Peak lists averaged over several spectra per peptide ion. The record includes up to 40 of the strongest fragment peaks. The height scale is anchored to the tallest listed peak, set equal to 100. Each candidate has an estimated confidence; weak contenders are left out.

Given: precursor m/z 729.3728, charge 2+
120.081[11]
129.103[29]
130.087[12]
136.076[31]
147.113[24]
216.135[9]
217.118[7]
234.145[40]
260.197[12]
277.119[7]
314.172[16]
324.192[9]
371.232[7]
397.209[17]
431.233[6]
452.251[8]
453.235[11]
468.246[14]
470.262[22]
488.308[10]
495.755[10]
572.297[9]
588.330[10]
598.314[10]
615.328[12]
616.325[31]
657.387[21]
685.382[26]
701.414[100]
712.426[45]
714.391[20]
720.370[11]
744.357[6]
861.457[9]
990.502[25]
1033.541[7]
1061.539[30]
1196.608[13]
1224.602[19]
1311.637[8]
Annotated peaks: y1 at 147.113; y2 at 234.145; y3 at 397.209; y4 at 468.246; y6 at 744.357; b6 at 615.328; b7 at 714.391; b8 at 861.457; b8^2 at 431.233; b9 at 990.502; b9^2 at 495.755; b10 at 1061.539; b11 at 1224.602; b12 at 1311.637; y1-H2O at 129.103; y1-NH3 at 130.087; y2-H2O at 216.135; y2-NH3 at 217.118; a10 at 1033.541; a11 at 1196.608; precursor-H2O^2 at 720.370; internal-FE at 277.119; imm F at 120.081; imm Y at 136.076
Possible identities:
  ARGTTQVFEAYSK 99%
Mods: none; Elemental formula: C64H100N18O21; Matched intensity: 52%

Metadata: The biological source of the sample is Escherichia coli. Peptides were fragmented with HCD.